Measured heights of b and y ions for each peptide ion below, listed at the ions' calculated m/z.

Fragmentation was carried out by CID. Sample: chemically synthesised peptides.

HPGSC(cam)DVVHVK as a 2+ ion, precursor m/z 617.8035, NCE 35
235.119 -> 25 [b2]
246.181 -> 2 [y2]
270.105 -> 1 [b5++]
291.192 -> 1 [y5++]
292.140 -> 1 [b3]
327.619 -> 1 [b6++]
377.153 -> 1 [b7++]
379.172 -> 1 [b4]
383.240 -> 3 [y3]
426.687 -> 2 [b8++]
428.721 -> 1 [y7++]
472.237 -> 1 [y8++]
482.309 -> 2 [y4]
495.217 -> 9 [b9++]
500.748 -> 1 [y9++]
539.203 -> 1 [b5]
544.751 -> 16 [b10++]
549.274 -> 100 [y10++]
581.377 -> 8 [y5]
654.230 -> 3 [b6]
696.404 -> 1 [y6]
753.298 -> 1 [b7]
852.367 -> 5 [b8]
856.435 -> 1 [y7]
943.467 -> 5 [y8]
989.426 -> 4 [b9]
1000.488 -> 49 [y9]
1088.494 -> 1 [b10]
1097.541 -> 5 [y10]

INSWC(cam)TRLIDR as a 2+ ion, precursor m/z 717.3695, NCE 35
228.134 -> 3 [b2]
290.146 -> 3 [y2]
315.166 -> 3 [b3]
387.235 -> 1 [y6++]
403.230 -> 4 [y3]
467.250 -> 2 [y7++]
501.246 -> 1 [b4]
516.258 -> 12 [b8++]
516.314 -> 12 [y4]
560.290 -> 5 [y8++]
603.806 -> 9 [y9++]
630.314 -> 2 [b10++]
660.828 -> 10 [y10++]
661.276 -> 10 [b5]
672.415 -> 9 [y5]
773.463 -> 1 [y6]
918.425 -> 8 [b7]
933.493 -> 1 [y7]
1031.509 -> 4 [b8]
1119.573 -> 1 [y8]
1144.593 -> 10 [b9]
1206.605 -> 1 [y9]
1259.620 -> 100 [b10]

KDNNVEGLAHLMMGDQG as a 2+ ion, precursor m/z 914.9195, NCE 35
319.125 -> 1 [y3]
358.172 -> 3 [b3]
376.146 -> 3 [y4]
471.238 -> 1 [b9++]
472.215 -> 2 [b4]
480.207 -> 1 [y9++]
507.187 -> 13 [y5]
539.767 -> 7 [b10++]
565.260 -> 1 [y11++]
571.283 -> 7 [b5]
596.309 -> 9 [b11++]
638.227 -> 15 [y6]
661.830 -> 11 [b12++]
679.316 -> 1 [y13++]
700.326 -> 12 [b6]
727.350 -> 22 [b13++]
736.337 -> 2 [y14++]
751.311 -> 12 [y7]
755.861 -> 8 [b14++]
757.348 -> 4 [b7]
793.359 -> 1 [y15++]
813.374 -> 100 [b15++]
850.872 -> 8 [y16++]
870.432 -> 33 [b8]
877.403 -> 43 [b16++]
888.370 -> 31 [y8]
941.469 -> 19 [b9]
959.407 -> 22 [y9]
1072.491 -> 3 [y10]
1078.528 -> 26 [b10]
1129.513 -> 27 [y11]
1191.612 -> 36 [b11]
1258.555 -> 17 [y12]
1322.652 -> 29 [b12]
1357.624 -> 4 [y13]
1453.693 -> 8 [b13]
1471.667 -> 1 [y14]
1510.714 -> 2 [b14]
1585.710 -> 5 [y15]
1625.741 -> 7 [b15]
1700.737 -> 3 [y16]

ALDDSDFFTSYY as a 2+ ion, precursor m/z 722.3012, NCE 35
300.155 -> 5 [b3]
345.145 -> 46 [y2]
415.182 -> 9 [b4]
432.177 -> 33 [y3]
502.214 -> 14 [b5]
533.224 -> 84 [y4]
617.241 -> 61 [b6]
680.293 -> 99 [y5]
764.310 -> 77 [b7]
827.361 -> 37 [y6]
911.378 -> 100 [b8]
942.388 -> 12 [y7]
1012.426 -> 63 [b9]
1029.420 -> 6 [y8]
1099.458 -> 31 [b10]
1144.447 -> 3 [y9]
1259.474 -> 3 [y10]
1262.521 -> 71 [b11]

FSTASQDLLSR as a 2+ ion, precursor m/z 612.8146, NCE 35
175.119 -> 2 [y1]
235.108 -> 8 [b2]
262.151 -> 31 [y2]
302.177 -> 1 [y5++]
336.155 -> 4 [b3]
366.206 -> 1 [y6++]
375.235 -> 31 [y3]
407.193 -> 12 [b4]
409.722 -> 3 [y7++]
445.241 -> 1 [y8++]
488.319 -> 19 [y4]
494.225 -> 6 [b5]
495.764 -> 39 [y9++]
539.280 -> 9 [y10++]
603.346 -> 94 [y5]
622.283 -> 3 [b6]
731.405 -> 32 [y6]
737.310 -> 8 [b7]
818.437 -> 100 [y7]
850.394 -> 11 [b8]
889.474 -> 34 [y8]
963.478 -> 20 [b9]
990.521 -> 39 [y9]
1050.510 -> 4 [b10]
1077.553 -> 6 [y10]

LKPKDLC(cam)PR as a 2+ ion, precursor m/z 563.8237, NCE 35
175.119 -> 1 [y1]
234.171 -> 1 [b4++]
242.186 -> 11 [b2]
272.172 -> 2 [y2]
273.147 -> 1 [y4++]
330.660 -> 1 [y5++]
339.239 -> 1 [b3]
348.226 -> 1 [b6++]
394.708 -> 2 [y6++]
428.241 -> 1 [b7++]
432.202 -> 2 [y3]
443.234 -> 90 [y7++]
467.334 -> 2 [b4]
507.282 -> 5 [y8++]
545.286 -> 18 [y4]
582.361 -> 3 [b5]
660.313 -> 12 [y5]
695.445 -> 1 [b6]
788.408 -> 3 [y6]
855.476 -> 1 [b7]
885.461 -> 100 [y7]
952.528 -> 1 [b8]
1013.556 -> 1 [y8]

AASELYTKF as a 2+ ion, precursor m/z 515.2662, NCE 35
166.086 -> 33 [y1]
230.114 -> 12 [b3]
294.181 -> 10 [y2]
336.192 -> 1 [y5++]
359.156 -> 5 [b4]
395.229 -> 10 [y3]
432.727 -> 52 [b8++]
444.229 -> 13 [y7++]
472.240 -> 21 [b5]
479.748 -> 1 [y8++]
558.292 -> 23 [y4]
635.304 -> 18 [b6]
671.376 -> 11 [y5]
736.351 -> 20 [b7]
800.419 -> 4 [y6]
864.446 -> 100 [b8]
887.451 -> 19 [y7]
958.488 -> 1 [y8]

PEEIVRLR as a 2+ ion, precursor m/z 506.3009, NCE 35
175.119 -> 15 [y1]
227.103 -> 17 [b2]
272.190 -> 1 [y4++]
288.203 -> 9 [y2]
328.732 -> 24 [y5++]
356.145 -> 18 [b3]
362.703 -> 1 [b6++]
393.253 -> 100 [y6++]
419.245 -> 2 [b7++]
444.304 -> 6 [y3]
457.775 -> 9 [y7++]
469.229 -> 10 [b4]
543.373 -> 10 [y4]
568.298 -> 2 [b5]
656.457 -> 9 [y5]
724.399 -> 15 [b6]
785.499 -> 10 [y6]
837.483 -> 19 [b7]
914.542 -> 4 [y7]

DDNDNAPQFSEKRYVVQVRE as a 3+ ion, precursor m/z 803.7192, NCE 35
231.061 -> 1 [b2]
266.148 -> 1 [y4++]
304.162 -> 1 [y2]
345.104 -> 1 [b3]
365.216 -> 1 [y6++]
403.230 -> 1 [y3]
446.748 -> 1 [y7++]
460.131 -> 4 [b4]
524.799 -> 4 [y8++]
531.289 -> 3 [y4]
574.174 -> 2 [b5]
588.846 -> 16 [y9++]
630.357 -> 9 [y5]
645.211 -> 12 [b6]
653.367 -> 4 [y10++]
696.883 -> 8 [y11++]
729.425 -> 5 [y6]
742.264 -> 1 [b7]
770.418 -> 7 [y12++]
834.447 -> 5 [y13++]
840.866 -> 1 [b14++]
870.322 -> 1 [b8]
882.973 -> 100 [y14++]
890.400 -> 2 [b15++]
892.489 -> 4 [y7]
918.492 -> 41 [y15++]
939.935 -> 1 [b16++]
975.513 -> 40 [y16++]
1003.964 -> 1 [b17++]
1017.391 -> 1 [b9]
1033.027 -> 15 [y17++]
1048.590 -> 1 [y8]
1053.498 -> 1 [b18++]
1090.048 -> 5 [y18++]
1104.423 -> 1 [b10]
1131.549 -> 1 [b19++]
1147.562 -> 1 [y19++]
1176.685 -> 1 [y9]
1233.465 -> 1 [b11]
1305.727 -> 1 [y10]
1361.560 -> 1 [b12]
1392.759 -> 1 [y11]
1517.661 -> 1 [b13]
1539.828 -> 1 [y12]
1680.725 -> 1 [b14]

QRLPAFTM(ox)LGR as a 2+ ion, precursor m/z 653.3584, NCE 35
232.140 -> 8 [y2]
285.167 -> 54 [b2]
297.157 -> 2 [y5++]
345.224 -> 16 [y3]
357.208 -> 7 [b6++]
370.692 -> 9 [y6++]
398.251 -> 34 [b3]
406.210 -> 15 [y7++]
454.737 -> 18 [y8++]
481.250 -> 9 [b8++]
492.260 -> 18 [y4]
495.304 -> 4 [b4]
511.279 -> 21 [y9++]
537.792 -> 6 [b9++]
566.303 -> 23 [b10++]
566.341 -> 23 [b5]
589.329 -> 88 [y10++]
593.308 -> 33 [y5]
713.409 -> 20 [b6]
740.376 -> 11 [y6]
811.413 -> 9 [y7]
814.457 -> 16 [b7]
908.466 -> 100 [y8]
961.492 -> 23 [b8]
1021.550 -> 96 [y9]
1074.576 -> 8 [b9]
1131.598 -> 32 [b10]
1177.651 -> 94 [y10]